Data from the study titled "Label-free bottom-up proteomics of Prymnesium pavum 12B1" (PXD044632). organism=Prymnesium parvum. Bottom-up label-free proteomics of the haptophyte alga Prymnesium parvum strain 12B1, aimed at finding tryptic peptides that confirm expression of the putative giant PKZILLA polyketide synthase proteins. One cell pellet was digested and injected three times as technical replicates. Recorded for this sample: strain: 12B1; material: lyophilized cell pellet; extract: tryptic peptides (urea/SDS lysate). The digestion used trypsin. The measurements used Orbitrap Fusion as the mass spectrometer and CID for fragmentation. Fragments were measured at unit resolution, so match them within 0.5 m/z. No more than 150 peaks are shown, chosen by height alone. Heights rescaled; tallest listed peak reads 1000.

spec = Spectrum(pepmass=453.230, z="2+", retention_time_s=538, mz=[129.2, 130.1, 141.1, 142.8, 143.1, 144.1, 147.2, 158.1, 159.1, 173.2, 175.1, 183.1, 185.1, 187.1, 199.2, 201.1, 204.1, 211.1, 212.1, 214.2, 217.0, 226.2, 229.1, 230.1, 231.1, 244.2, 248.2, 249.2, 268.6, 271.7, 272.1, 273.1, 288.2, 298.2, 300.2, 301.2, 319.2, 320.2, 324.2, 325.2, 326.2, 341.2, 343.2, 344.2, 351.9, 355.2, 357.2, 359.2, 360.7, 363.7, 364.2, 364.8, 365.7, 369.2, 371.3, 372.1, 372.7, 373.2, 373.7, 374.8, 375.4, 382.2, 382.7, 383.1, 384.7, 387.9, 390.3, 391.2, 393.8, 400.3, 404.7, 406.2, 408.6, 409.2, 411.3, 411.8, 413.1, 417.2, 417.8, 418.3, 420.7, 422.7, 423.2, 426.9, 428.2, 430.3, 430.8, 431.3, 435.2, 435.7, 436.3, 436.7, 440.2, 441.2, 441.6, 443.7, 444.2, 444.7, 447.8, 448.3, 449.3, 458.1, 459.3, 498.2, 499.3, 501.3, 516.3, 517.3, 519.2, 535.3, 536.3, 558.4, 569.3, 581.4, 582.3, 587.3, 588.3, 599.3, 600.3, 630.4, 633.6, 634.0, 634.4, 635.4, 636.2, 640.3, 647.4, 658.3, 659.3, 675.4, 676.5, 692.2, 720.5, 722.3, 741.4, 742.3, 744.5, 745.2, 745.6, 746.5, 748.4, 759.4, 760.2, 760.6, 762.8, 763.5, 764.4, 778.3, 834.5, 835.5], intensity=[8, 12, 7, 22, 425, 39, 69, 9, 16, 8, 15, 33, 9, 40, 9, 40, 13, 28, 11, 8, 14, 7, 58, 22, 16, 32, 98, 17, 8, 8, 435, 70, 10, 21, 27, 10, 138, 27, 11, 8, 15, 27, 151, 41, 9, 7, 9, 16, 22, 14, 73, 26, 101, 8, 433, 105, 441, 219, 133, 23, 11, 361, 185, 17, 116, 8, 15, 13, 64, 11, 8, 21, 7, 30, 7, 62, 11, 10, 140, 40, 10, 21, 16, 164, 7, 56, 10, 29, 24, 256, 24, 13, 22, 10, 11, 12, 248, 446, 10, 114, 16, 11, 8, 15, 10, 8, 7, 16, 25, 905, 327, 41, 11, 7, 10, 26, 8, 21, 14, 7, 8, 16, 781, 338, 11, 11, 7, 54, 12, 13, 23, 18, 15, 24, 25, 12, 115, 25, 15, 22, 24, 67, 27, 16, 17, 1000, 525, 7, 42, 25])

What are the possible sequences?
AAEVSEATK
Conf.: very strong

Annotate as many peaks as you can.
  147.2 y1
  248.2 y2
  319.2 y3
  448.3 y4
  535.3 y5
  634.4 y6
  763.5 y7
  382.2 y7++
  834.5 y8
  417.8 y8++
  143.1 b2
  272.1 b3
  371.3 b4
  587.3 b6
  658.3 b7
  759.4 b8
  746.5 y7-NH3
  373.2 y7-H2O++
  440.2 b5-H2O
  741.4 b8-H2O
  244.2 a3
  444.2 precursor-H2O++
  372.1 b4 13C
  449.3 y4 13C
  536.3 y5 13C
  588.3 b6 13C
  635.4 y6 13C
  659.3 b7 13C
  742.3 b8-H2O 13C
  760.2 b8 13C
  764.4 y7 13C
  835.5 y8 13C